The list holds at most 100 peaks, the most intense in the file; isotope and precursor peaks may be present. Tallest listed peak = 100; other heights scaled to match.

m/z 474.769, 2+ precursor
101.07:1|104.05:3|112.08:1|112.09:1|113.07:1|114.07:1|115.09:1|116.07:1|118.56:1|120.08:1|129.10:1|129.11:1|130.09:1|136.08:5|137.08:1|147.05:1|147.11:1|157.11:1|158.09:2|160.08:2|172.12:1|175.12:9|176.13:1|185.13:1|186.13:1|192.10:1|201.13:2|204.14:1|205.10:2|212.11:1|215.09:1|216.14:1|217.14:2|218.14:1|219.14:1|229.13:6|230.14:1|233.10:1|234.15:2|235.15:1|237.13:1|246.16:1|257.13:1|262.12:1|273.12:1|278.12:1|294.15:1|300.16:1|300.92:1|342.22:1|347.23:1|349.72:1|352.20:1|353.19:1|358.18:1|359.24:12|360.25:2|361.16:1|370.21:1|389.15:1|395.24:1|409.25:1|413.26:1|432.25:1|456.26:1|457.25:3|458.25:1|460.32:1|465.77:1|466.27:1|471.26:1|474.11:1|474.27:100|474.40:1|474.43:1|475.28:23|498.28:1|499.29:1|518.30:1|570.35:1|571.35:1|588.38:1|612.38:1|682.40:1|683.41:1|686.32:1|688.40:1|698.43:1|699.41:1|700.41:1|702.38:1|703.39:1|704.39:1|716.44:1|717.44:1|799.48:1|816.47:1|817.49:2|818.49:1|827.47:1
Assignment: MTQQLLSK (prob. 99%)
Calculated mass: 947.5110 Da
Bond coverage: 7 of 7
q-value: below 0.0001
Order not fixed by the main ion series: none
Labelled peaks: 101.07 -> immonium Q, 104.05 -> immonium M, 129.10 -> y1-H2O, 130.09 -> y1-NH3, 147.11 -> y1, 205.10 -> a2, 215.09 -> b2-H2O, 216.14 -> y2-H2O, 233.10 -> b2, 234.15 -> y2, 235.15 -> y2 M+1, 347.23 -> y3, 349.72 -> y6-H2O++, 358.18 -> internal TQQ, 361.16 -> b3, 370.21 -> internal QQL, 409.25 -> y7++, 460.32 -> y4, 465.77 -> prec-H2O++, 466.27 -> prec-H2O++ M+1, 471.26 -> internal TQQL, 571.35 -> y5-NH3, 588.38 -> y5, 698.43 -> y6-H2O, 699.41 -> y6-NH3, 700.41 -> y6-NH3 M+1, 716.44 -> y6, 717.44 -> y6 M+1, 799.48 -> y7-H2O, 817.49 -> y7, 818.49 -> y7 M+1

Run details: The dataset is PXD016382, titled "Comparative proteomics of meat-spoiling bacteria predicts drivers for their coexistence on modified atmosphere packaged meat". Conditions of this sample: material: bacterial cells; medium: meat simulation medium; time: exponential growth phase. The digest was prepared with trypsin. The instrument in this experiment was Q Exactive HF-X; ions were fragmented by HCD.